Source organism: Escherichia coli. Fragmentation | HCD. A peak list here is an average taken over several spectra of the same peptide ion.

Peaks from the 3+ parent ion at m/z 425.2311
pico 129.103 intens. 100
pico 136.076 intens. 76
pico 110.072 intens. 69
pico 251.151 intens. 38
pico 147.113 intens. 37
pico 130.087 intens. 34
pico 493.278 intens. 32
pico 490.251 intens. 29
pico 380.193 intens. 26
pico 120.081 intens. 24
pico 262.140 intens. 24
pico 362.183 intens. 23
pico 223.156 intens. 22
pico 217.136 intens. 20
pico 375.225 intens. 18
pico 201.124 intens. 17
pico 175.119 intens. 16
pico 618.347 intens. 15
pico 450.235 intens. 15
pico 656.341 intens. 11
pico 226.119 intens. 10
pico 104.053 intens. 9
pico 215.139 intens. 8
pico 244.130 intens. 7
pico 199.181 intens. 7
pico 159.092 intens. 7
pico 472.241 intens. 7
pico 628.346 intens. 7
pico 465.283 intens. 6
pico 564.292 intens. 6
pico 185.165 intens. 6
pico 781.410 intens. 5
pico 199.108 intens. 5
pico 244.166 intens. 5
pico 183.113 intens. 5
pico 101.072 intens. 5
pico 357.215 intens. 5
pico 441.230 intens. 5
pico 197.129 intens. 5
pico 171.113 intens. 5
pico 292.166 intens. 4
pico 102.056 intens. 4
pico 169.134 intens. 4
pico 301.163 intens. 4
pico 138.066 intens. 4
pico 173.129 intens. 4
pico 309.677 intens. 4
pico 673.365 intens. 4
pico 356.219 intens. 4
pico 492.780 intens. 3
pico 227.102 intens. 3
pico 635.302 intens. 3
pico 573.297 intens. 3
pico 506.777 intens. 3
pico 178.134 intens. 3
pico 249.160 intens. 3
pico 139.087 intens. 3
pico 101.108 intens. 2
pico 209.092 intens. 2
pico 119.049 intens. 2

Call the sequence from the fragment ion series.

A precursor at m/z 425.2311 with charge 3+ means a neutral mass of 1272.671 Da.

We read the y series from the C-terminus, starting from water plus a proton (19.018):
y1 147.113: +128.095 = K
y2 262.140: +115.027 = D
y3 375.225: +113.085 = L/I
y4 490.251: +115.026 = D
y5 618.347: +128.096 = K
y6 781.410: +163.063 = Y
Intact peptide (MH+) less the final y ion: 492.27 = an unassigned stretch

b series, N-terminal residue first, counted from a proton (1.007):
b2 251.151: +250.144 = a gap that fits H + L/I (order open)
b3 380.193: +129.042 = E
b4 493.278: +113.085 = L/I
b5 656.341: +163.063 = Y

What the steps support is {250.144}ELYKDLDK; they leave the rest open. Any L could be I.

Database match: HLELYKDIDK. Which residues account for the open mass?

250.144 Da is HL, whose residues add up to 250.143.
Total: 1272.671 Da calculated, 1272.671 Da from the precursor.

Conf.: 99%
Identified fragments: 101.108 -> immonium K, 102.056 -> immonium E, 110.072 -> immonium H, 129.103 -> y1-H2O, 130.087 -> y1-NH3, 136.076 -> immonium Y, 147.113 -> y1, 223.156 -> a2, 244.130 -> y2-H2O, 251.151 -> b2, 262.140 -> y2, 292.166 -> internal YK, 301.163 -> y5-NH3++, 309.677 -> y5++, 356.219 -> internal LEL, 357.215 -> y3-H2O, 362.183 -> b3-H2O, 375.225 -> y3, 380.193 -> b3, 441.230 -> b7-H2O++, 450.235 -> b7++, 465.283 -> a4, 472.241 -> y4-H2O, 490.251 -> y4, 493.278 -> b4, 506.777 -> b8++, 564.292 -> b9++, 618.347 -> y5, 628.346 -> a5, 656.341 -> b5, 781.410 -> y6